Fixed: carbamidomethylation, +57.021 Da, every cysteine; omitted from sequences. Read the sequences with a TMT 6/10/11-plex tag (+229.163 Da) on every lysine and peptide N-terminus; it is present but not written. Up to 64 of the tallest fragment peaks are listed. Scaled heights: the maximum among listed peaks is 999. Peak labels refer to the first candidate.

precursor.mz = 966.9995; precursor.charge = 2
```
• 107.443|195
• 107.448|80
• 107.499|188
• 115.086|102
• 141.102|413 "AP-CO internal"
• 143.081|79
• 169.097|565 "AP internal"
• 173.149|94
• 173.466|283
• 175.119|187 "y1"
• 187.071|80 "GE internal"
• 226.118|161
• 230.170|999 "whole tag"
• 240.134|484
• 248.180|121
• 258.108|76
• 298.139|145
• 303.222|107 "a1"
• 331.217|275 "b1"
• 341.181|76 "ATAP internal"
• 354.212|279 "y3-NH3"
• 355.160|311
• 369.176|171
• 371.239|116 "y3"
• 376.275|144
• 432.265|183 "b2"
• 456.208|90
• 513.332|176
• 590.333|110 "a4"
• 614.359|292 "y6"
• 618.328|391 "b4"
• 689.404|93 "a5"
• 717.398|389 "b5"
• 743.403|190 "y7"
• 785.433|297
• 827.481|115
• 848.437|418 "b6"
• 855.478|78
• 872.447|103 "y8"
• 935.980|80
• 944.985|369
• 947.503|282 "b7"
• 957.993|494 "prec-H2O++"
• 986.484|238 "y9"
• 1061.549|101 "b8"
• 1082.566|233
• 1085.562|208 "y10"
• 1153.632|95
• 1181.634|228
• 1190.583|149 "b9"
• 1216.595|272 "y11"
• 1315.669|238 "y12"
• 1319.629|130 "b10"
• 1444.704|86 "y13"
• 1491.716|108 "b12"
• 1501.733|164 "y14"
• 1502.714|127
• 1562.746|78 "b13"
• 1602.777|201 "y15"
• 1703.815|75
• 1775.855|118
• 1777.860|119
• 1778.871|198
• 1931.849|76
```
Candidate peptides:
- TTGEVMVNEEATAPVR (secure, 99%)
Formula: C78[13C]4H138N21[15N]O29S; Calculated mass: 1931.9825 Da; Backbone bonds with an ion: 13 of 15; Residues the ladder does not order: A11-T12, P14-V15

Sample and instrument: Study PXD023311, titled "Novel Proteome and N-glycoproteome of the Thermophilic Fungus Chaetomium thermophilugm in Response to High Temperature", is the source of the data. The sample derives from Thermochaetoides thermophila. Protease used: trypsin. MS/MS on Q Exactive Plus, fragmentation by HCD.